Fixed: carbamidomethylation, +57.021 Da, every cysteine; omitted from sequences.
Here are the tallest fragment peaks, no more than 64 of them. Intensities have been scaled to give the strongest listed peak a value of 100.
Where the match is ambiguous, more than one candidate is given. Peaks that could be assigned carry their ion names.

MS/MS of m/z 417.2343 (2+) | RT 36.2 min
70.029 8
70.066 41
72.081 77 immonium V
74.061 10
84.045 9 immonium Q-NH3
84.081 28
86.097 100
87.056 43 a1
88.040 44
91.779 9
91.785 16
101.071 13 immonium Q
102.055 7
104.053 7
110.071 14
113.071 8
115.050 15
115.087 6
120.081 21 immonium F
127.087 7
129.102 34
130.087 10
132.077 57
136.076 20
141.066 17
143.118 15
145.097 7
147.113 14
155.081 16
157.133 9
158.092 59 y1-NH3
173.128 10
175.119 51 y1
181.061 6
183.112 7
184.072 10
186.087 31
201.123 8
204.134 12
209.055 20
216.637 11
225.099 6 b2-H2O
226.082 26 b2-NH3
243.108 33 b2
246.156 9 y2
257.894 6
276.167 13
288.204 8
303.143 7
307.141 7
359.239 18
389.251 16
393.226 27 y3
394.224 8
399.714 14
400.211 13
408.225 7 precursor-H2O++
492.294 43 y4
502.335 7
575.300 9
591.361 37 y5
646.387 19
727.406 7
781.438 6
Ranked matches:
* NQVVFAR	0.99
Modified residues: none
Chemical formula: C37H60N12O10
Error: -1.8 ppm
Backbone bonds with an ion: 5 of 6
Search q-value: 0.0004
Source protein: Endoplasmic reticulum resident protein 44 (Erp44, Q9D1Q6)
Position in protein: 83-89
Species: Mus musculus
Observed mass: 832.454 Da

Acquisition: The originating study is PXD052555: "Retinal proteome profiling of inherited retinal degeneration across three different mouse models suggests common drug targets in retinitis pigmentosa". This one is from Mus musculus. Retinal proteomes of inherited retinal degeneration mouse models were compared with age- and sex-matched wild-type mice to find shared disease pathways and possible drug targets in retinitis pigmentosa. This set holds the rd10 cohort reared in darkness to postnatal day 28, then moved to cyclic light and sampled at postnatal day 38, with 6 rd10 and 6 wild-type retinas analysed by data-dependent acquisition. Experimental condition: material: retina; genotype: wild type; health: healthy; time: postnatal day 38; setting: dark rearing to postnatal day 28, then cyclic light rearing for 9 days; sex: female. The digestion used trypsin. Instrument: Q Exactive (fragmentation by HCD).